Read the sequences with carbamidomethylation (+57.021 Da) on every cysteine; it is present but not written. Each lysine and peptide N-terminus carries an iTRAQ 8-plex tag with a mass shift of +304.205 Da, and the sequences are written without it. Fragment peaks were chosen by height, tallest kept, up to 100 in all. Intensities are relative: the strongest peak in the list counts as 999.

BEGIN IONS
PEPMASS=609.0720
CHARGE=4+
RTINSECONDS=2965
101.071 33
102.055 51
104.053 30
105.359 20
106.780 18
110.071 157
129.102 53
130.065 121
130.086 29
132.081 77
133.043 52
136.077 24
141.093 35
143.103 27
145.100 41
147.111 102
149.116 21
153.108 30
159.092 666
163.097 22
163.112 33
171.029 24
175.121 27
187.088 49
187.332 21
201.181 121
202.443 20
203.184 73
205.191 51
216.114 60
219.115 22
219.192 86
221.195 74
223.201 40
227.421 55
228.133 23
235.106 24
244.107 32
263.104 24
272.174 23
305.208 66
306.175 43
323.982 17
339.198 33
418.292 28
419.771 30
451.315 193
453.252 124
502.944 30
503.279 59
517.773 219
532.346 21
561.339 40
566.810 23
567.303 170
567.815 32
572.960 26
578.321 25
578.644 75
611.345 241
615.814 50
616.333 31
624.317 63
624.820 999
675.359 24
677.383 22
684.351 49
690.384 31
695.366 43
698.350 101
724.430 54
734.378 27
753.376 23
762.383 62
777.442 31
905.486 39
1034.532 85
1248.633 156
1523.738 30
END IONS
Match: RSEVEEVDFAGWLCK
Match probability: 99%
Chemical formula: C94[13C]14H169N27[15N]2O32S; Precursor mass error: -1.3 ppm; Bonds covered: 10 of 14; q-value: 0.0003; Neutral mass: 2432.259 Da; Order not shown by the fragments: R1-E3, V4-E5, A10-G11
Assignments: immonium E (102.055); immonium C(cam) (133.043); immonium W (159.092); int GW (244.107); cleaved tag (305.208); y2 2+ (306.175); b3 2+ (339.198); y1 (451.315); b5 2+ (453.252); b6 2+ (517.773); b7 2+ (567.303); y2 (611.345); b8-H2O 2+ (615.814); b8 2+ (624.820); b3 (677.383); b9 2+ (698.350); y3 (724.430); b11-H2O 2+ (753.376); b11 2+ (762.383); b5 (905.486); b6 (1034.532); b8 (1248.633); b11 (1523.738)

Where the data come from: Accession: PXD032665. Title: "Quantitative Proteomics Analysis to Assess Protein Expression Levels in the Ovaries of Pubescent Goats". Sample organism: Capra hircus. Sample details: strain: Anhui white goat; material: ovary; itraq mix: prepubertal and pubertal ovaries. Peptides were generated by digestion with trypsin. The mass spectrometer was Q Exactive HF.